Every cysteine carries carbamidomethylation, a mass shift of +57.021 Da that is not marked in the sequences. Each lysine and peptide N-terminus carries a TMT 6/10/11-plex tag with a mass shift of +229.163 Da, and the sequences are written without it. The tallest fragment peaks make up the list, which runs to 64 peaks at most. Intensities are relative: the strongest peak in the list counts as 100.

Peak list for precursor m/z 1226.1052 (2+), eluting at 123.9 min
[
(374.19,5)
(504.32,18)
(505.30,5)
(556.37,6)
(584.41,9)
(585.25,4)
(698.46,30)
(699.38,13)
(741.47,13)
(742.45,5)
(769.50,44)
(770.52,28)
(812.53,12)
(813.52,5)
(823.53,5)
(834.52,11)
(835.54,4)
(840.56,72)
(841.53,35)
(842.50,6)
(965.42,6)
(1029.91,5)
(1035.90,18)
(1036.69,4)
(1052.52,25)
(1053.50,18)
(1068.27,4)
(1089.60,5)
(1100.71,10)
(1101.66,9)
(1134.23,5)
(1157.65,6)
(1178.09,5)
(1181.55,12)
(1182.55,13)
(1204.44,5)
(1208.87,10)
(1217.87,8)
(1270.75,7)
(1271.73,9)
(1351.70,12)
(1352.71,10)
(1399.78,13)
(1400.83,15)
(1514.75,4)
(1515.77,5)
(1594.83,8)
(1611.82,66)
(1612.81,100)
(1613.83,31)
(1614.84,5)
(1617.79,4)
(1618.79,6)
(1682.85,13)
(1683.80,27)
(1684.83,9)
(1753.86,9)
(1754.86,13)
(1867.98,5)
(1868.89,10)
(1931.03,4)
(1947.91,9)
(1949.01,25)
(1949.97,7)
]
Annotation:
ion	m/z
y4+	504.32
y7+ +SQD	834.52
y8+ +M	965.42
y9+ +S	1052.52
y10+ +E	1181.55
y12+ +GI	1351.70
y13+ +Y	1514.75
y14+ +P	1611.82
y15+ +A	1682.85
y16+ +A	1753.86
y17+ +N	1867.98
b2+ +GS	374.19
b4+ +PL	584.41
b5+ +N	698.46
b6+ +A	769.50
b7+ +A	840.56
b9+ +PY	1100.71
b10+ +G	1157.65
b11+ +I	1270.75
b12+ +E	1399.78
b14+ +SM	1617.79
b17+ +SQD	1947.91
y14-NH3+	1594.83
b7-NH3+	823.53
b17-NH3+	1931.03
a4+	556.37
a6+	741.47
a7+	812.53
y4+ iso1	505.30
b4+ iso1	585.25
b5+ iso1	699.38
b6+ iso1	770.52
y7+ iso1	835.54
b7+ iso1	841.53
y9+ iso1	1053.50
b9+ iso1	1101.66
y12+ iso1	1352.71
b12+ iso1	1400.83
Ranking:
#1 GSPLNAAPYGIESMSQDTEVR (almost certain, 99%)
Chemical formula: C101[13C]4H168N27[15N]O37S | Mass error: +0.3 ppm | Intensity explained: 63% | Bond coverage: 13 of 20 | From protein: Tyrosine-protein phosphatase non-receptor type 1 (PTPN1, P18031) | Position in protein: 351-371 | Taxon: Homo sapiens | Stretches of unproven order: G1-S2, P3-L4, S15-D17, T18-R21

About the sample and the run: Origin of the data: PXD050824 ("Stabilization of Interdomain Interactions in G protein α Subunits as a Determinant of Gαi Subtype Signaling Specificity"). The sample was obtained from Homo sapiens. For digestion, trypsin was used. Fragment spectra were generated by CID and measured on Orbitrap Fusion. The fragment scans are low resolution (about ±0.5 m/z).